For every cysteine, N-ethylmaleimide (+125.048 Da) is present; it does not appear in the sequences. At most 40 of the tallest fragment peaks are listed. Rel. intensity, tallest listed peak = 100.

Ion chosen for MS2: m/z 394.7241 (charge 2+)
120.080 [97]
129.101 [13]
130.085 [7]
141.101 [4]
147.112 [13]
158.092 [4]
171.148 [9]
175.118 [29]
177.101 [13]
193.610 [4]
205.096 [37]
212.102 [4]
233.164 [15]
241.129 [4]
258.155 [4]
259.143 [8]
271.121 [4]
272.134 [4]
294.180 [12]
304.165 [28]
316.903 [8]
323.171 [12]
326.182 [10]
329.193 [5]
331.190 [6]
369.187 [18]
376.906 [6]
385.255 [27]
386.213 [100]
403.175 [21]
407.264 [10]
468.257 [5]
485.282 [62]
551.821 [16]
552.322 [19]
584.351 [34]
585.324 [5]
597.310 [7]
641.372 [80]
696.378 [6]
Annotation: 175.118 = y1, 386.213 = y3, 485.282 = y4, 584.351 = y5, 641.372 = y6, 205.096 = b2, 304.165 = b3, 158.092 = y1-NH3, 272.134 = y2-NH3, 369.187 = y3-NH3, 468.257 = y4-NH3, 177.101 = a2, 212.102 = int. PN, 120.080 = immonium F
Top hit: FGVVPNR
Chance of being right: 99%
Alternatives: n/a
PTMs: none; Molecular formula: C36H57N11O9; Monoisotopic mass: 787.4341 Da; Backbone bonds with an ion: 5 of 6; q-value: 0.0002; Measured neutral mass: 787.434 Da

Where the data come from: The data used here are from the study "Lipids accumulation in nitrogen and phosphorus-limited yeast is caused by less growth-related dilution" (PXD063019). Species in the dataset: Yarrowia lipolytica and Rhodotorula toruloides. Recorded for this sample: strain: IFO0880; material: cells; method: label-free data-dependent acquisition, Orbitrap Fusion Lumos. The peptides come from proteins digested with trypsin. The experiment used HCD for fragmentation.